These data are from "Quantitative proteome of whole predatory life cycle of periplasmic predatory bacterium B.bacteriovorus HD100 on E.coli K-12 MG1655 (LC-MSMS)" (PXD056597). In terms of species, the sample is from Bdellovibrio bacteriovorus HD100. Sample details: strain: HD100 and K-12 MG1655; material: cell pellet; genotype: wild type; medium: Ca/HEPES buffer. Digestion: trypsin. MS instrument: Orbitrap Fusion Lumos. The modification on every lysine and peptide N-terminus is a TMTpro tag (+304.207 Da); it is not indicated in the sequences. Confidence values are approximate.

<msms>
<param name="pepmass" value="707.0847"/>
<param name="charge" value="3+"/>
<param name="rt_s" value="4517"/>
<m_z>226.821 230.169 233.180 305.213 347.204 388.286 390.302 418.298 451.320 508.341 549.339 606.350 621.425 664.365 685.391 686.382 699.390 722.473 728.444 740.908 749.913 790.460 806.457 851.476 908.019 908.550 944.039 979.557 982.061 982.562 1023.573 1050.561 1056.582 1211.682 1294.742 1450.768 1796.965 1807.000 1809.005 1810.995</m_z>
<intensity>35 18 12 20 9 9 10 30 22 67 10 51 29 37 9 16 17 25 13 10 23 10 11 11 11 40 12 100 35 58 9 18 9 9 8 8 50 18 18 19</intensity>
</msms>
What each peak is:
451.320 y1 +K
508.341 y2 +G
621.425 y3 +I
722.473 y4 +T
908.550 y5 +W
1023.573 y6 +D
728.444 y7²⁺ +K
851.476 y9²⁺ +MD
418.298 b1 +L
549.339 b2 +M
664.365 b3 +D
1211.682 b5 +KD
606.350 b5²⁺
699.390 b6²⁺ +W
749.913 b7²⁺ +T
806.457 b8²⁺ +I
740.908 b7-H2O²⁺
390.302 a1
305.213 cleaved tag
Ranked matches:
1. LMDKDWTIGK | 99%
PTMs: only the fixed ones
Chemical formula: C78[13C]21H162N16[15N]6O25S
Intensity explained: 48%
Bond coverage: 9 of 9
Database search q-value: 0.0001
Organism: Bdellovibrio bacteriovorus
Order not shown by the fragments: none